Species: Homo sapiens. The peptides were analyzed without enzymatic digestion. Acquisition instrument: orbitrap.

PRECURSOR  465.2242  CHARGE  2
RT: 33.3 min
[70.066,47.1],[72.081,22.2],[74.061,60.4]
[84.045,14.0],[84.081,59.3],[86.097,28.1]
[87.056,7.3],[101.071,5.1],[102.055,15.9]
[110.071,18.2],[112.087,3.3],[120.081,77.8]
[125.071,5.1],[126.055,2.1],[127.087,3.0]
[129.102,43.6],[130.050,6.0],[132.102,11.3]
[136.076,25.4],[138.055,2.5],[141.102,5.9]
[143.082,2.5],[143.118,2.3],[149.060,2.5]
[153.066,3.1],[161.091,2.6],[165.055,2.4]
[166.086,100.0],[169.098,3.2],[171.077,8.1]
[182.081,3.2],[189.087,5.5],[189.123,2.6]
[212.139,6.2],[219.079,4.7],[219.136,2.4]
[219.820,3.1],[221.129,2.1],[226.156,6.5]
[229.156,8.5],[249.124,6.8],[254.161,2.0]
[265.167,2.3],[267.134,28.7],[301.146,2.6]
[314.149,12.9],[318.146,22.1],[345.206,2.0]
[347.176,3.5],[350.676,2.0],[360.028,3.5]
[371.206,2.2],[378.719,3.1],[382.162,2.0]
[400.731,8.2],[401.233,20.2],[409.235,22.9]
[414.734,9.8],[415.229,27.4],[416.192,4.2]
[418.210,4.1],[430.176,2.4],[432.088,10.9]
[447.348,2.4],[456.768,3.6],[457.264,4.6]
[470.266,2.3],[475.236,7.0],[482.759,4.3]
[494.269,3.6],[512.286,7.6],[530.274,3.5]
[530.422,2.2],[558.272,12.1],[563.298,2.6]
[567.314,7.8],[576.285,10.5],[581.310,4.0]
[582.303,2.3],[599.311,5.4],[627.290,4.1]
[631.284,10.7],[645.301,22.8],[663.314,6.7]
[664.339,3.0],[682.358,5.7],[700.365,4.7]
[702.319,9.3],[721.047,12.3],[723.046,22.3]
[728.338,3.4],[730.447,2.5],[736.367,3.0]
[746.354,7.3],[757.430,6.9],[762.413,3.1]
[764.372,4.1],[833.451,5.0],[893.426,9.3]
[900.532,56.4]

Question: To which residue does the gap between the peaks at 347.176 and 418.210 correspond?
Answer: The interval measures 71.034 and matches alanine (A), residue mass 71.037.

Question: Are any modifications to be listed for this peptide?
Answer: Yes, this peptide carries oxidation on M2.

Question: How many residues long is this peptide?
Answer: 9 residues in total.

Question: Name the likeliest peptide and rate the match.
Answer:
  KM[Oxidation]AAGTSTF (very high)

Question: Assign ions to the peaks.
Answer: 166.086 y1 | 267.134 y2 | 347.176 b3 | 418.210 b4 | 475.236 b5 | 576.285 b6 | 663.314 b7 | 764.372 b8 | 249.124 y2-H2O | 212.139 b2-CH4SO | 512.286 b6-CH4SO | 558.272 b6-H2O | 645.301 b7-H2O | 700.365 b8-CH4SO | 746.354 b8-H2O | 736.367 a8 | 74.061 immonium T | 84.081 immonium K-NH3 | 120.081 immonium F

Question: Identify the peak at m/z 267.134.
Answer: m/z 267.134 is assigned as y2, that is, the last 2 residues (TF), charge 1+.